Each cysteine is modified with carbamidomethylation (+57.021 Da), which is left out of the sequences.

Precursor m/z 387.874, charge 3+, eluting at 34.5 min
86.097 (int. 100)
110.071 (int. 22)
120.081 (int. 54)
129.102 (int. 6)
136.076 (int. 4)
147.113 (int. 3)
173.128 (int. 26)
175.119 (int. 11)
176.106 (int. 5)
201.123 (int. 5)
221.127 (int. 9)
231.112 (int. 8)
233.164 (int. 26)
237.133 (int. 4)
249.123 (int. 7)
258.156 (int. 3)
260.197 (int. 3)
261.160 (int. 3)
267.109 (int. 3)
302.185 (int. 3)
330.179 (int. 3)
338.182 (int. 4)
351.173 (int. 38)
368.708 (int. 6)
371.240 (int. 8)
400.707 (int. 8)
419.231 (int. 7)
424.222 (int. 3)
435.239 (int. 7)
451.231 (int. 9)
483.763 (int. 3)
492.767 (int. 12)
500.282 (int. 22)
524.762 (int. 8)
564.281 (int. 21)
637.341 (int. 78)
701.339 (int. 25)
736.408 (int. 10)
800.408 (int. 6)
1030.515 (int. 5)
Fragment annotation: 86.097 is imm. L/I, 110.071 is imm. H, 120.081 is imm. F, 173.128 is TV-CO internal, 175.119 is y1, 201.123 is TV internal, 221.127 is FT-CO internal, 231.112 is FT-H2O internal, 233.164 is a2, 237.133 is VH internal, 249.123 is FT internal, 258.156 is y2-CH4SO, 261.160 is b2, 267.109 is HE internal, 338.182 is TVH internal, 351.173 is y5(2+), 368.708 is y6-CH4SO(2+), 371.240 is y3-CH4SO, 400.707 is y6(2+), 419.231 is y7-CH4SO(2+), 435.239 is y3, 451.231 is y7(2+), 492.767 is y8-CH4SO(2+), 500.282 is y4-CH4SO, 524.762 is y8(2+), 564.281 is y4, 637.341 is y5-CH4SO, 701.339 is y5, 736.408 is y6-CH4SO, 800.408 is y6, 1030.515 is y8-H2O
Candidate: LFTVHELM[Oxidation]R (0.99)
Formula: C52H84N14O14S
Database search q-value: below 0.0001
Protein: PCI domain-containing protein (SMACR_04308, A0A8S9A2G9)
Position in protein: 330-338

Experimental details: Sampled organism(s): Sordaria macrospora. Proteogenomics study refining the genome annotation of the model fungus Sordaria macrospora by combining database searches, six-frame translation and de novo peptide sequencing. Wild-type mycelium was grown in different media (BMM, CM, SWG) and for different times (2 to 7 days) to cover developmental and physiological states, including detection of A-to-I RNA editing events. The sample: strain: R19027 (wild type); genotype: wild type; genome: PRJNA391581; material: mycelium; time: 7 days; medium: BMM liquid medium; method: trypsin digestion, pH 8. Digestion was done with trypsin.